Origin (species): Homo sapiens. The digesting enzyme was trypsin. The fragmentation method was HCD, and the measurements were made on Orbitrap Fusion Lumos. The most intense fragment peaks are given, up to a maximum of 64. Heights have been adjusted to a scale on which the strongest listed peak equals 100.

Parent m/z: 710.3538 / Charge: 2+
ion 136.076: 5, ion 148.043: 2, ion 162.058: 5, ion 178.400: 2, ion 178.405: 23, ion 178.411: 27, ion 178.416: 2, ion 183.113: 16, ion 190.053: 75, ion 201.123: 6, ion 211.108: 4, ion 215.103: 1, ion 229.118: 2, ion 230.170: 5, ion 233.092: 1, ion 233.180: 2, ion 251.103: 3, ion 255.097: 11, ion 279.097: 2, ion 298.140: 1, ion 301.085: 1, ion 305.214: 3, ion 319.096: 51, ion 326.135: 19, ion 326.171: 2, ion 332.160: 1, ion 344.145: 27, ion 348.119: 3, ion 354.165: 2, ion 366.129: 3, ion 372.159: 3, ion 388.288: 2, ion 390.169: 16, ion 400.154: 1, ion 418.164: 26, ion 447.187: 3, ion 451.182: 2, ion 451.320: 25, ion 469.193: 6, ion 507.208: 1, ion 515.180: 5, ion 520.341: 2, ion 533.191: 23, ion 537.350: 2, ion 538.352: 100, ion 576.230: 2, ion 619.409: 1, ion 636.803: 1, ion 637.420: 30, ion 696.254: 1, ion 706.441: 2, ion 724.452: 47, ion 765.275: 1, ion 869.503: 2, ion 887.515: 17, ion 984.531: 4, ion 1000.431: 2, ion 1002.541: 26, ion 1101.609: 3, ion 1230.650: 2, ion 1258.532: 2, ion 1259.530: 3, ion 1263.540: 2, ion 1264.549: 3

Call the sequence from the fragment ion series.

Converting the precursor at m/z 710.3538 (2+) to neutral mass gives 1418.693 Da.

y series, read from the C-terminus, beginning at water plus a proton (19.018):
y1 451.320: +432.302 = K(+304.21)
y2 538.352: +87.032 = S
y3 637.420: +99.068 = V
y4 724.452: +87.032 = S
y5 887.515: +163.063 = Y
y6 1002.541: +115.026 = D
y7 1101.609: +99.068 = V
y8 1230.650: +129.041 = E
Remaining mass between the last y ion and MH+: 189.05 = M(+15.99) with the terminal +42.01

b series, read from the N-terminus, starting from a proton (1.007):
b1 190.053: +189.046 = M(+15.99) with the terminal +42.01
b2 319.096: +129.043 = E
b3 418.164: +99.068 = V
b4 533.191: +115.027 = D
b5 696.254: +163.063 = Y

Match = [Acetyl]-M[Oxidation]EVDYSVSK[TMTpro], mass (calc.) = 1418.692 Da.

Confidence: 0.99
Peak identities: y1 451.320 | y2 538.352 | y3 637.420 | y4 724.452 | y5 887.515 | y6 1002.541 | y7 1101.609 | y8 1230.650 | b1 190.053 | b2 319.096 | b3 418.164 | b4 533.191 | b5 696.254 | y2-H2O 520.341 | y3-H2O 619.409 | y4-H2O 706.441 | y5-H2O 869.503 | y6-H2O 984.531 | b2-CH4SO 255.097 | b2-H2O 301.085 | b3-CH4SO 354.165 | b3-H2O 400.154 | b4-CH4SO 469.193 | b4-H2O 515.180 | b6-H2O 765.275 | a1 162.058 | a3 390.169 | int. EV-CO 201.123 | int. EV-H2O 211.108 | int. VD 215.103 | int. EV 229.118 | int. YS-H2O 233.092 | int. YS 251.103 | int. DY 279.097 | int. EVD-H2O 326.135 | int. EVD 344.145 | int. DYS-H2O 348.119 | int. DYS 366.129 | int. EVDY 507.208 | imm Y 136.076 | intact tag 305.214